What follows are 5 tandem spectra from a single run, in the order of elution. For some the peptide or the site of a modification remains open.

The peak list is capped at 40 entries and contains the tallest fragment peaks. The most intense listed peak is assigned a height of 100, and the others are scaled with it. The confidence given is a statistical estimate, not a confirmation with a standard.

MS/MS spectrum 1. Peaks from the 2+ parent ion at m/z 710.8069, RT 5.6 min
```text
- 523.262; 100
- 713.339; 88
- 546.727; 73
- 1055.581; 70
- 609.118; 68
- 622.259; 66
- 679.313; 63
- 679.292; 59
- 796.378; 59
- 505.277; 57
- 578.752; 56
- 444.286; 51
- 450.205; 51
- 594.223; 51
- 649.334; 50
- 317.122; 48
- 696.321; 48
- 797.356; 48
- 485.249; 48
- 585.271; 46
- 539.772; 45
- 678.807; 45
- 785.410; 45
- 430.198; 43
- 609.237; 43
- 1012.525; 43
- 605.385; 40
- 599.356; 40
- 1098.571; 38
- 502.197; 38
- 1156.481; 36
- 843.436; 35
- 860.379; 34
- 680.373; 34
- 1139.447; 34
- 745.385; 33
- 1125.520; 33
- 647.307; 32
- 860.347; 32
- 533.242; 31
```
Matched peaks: 585.271 y5 | 713.339 y7 | 860.379 y8 | 430.198 b4 | 649.334 y7-CH4SO | 1156.481 y11-CH4SO
Plausible peptides:
- LSNDMM(+15.99)GAYAGM(+15.99)K	80%
- LSNDM(+15.99)MGAYAGM(+15.99)K	10%
Localization is not certain.

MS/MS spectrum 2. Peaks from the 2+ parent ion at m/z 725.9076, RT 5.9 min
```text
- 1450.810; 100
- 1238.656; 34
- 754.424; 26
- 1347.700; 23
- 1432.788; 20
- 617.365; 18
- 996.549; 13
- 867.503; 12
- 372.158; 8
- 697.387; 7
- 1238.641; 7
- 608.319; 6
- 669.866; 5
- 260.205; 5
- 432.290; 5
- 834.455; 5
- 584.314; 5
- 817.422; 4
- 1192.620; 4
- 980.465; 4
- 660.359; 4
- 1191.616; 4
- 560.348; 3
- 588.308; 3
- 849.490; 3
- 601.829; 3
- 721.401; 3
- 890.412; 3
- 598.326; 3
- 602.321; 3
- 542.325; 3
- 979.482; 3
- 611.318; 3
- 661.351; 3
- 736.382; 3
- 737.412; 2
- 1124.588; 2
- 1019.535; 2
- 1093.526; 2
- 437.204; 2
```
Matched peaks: 432.290 y4 | 560.348 y5 | 617.365 y6 | 754.424 y7 | 867.503 y8 | 996.549 y9 | 1124.588 y10 | 1238.656 y11 | 584.314 b5 | 697.387 b6 | 834.455 b7 | 1019.535 b9 | 1191.616 b11 | 542.325 y5-H2O | 849.490 y8-H2O | 611.318 y11-NH3(2+) | 660.359 y12-H2O(2+) | 817.422 b7-NH3 | 1450.810 parent | 1192.620 b11 isotope
Plausible peptides:
- LVNQELHGQTALK	99%
Calculated monoisotopic mass: 1449.7940 Da
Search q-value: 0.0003

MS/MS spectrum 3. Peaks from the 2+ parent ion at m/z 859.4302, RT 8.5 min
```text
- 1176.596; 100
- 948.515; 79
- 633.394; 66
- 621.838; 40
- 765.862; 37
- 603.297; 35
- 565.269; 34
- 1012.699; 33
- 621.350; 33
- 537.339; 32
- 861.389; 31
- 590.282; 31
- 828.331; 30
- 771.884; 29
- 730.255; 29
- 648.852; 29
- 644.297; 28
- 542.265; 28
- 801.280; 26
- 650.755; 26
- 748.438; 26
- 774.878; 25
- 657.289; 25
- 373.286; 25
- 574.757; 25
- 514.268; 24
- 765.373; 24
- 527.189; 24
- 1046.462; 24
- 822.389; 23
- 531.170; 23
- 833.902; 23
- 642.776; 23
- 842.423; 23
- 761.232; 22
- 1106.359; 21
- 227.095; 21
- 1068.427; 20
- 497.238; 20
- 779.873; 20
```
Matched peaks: 373.286 y3 | 633.394 y5 | 948.515 y8 | 1176.596 y11 | 542.265 b5 | 765.373 y14-H2O(2+) | 765.862 y14-NH3(2+) | 822.389 y15-NH3(2+) | 1068.427 b11-NH3
Plausible peptides:
- GLQNEGGNSNNPYLIK	90%
Calculated monoisotopic mass: 1716.8431 Da
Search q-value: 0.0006
Taxon: Plasmodium berghei

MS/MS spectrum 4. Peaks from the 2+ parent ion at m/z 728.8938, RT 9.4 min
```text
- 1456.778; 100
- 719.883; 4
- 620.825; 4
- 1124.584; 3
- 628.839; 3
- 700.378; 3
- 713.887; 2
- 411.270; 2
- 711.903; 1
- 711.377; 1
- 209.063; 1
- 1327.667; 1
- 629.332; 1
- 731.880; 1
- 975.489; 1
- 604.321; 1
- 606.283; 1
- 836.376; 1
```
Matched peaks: 604.321 y5 | 975.489 y8 | 628.839 y11(2+) | 1124.584 b10 | 700.378 y6-NH3 | 719.883 parent-H2O(2+) | 1456.778 parent
Plausible peptides:
- LSPLAEELRDSAR	90%
Calculated monoisotopic mass: 1455.7682 Da
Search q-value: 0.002

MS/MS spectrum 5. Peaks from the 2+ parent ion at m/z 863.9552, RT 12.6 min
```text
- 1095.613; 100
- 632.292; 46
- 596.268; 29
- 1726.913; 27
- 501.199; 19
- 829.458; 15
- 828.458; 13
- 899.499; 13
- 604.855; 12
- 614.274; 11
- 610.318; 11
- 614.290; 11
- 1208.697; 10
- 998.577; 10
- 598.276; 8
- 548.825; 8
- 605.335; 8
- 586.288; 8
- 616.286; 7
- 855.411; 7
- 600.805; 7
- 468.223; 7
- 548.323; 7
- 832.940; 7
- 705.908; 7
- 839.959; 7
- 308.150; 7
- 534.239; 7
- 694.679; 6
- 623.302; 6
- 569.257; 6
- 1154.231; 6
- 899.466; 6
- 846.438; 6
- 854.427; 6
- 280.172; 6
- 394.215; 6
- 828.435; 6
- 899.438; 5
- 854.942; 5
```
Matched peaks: 828.458 y8 | 899.499 y9 | 998.577 y10 | 1095.613 y11 | 1208.697 y12 | 604.855 y12(2+) | 705.908 y14(2+) | 632.292 b7 | 899.438 b10 | 501.199 b6-H2O | 614.274 b7-H2O | 854.942 parent-H2O(2+)
Plausible peptides:
- DGSGTTLPVAGADVPTLR	90%
Calculated monoisotopic mass: 1725.8897 Da
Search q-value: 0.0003

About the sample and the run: The peptides result from digestion with trypsin.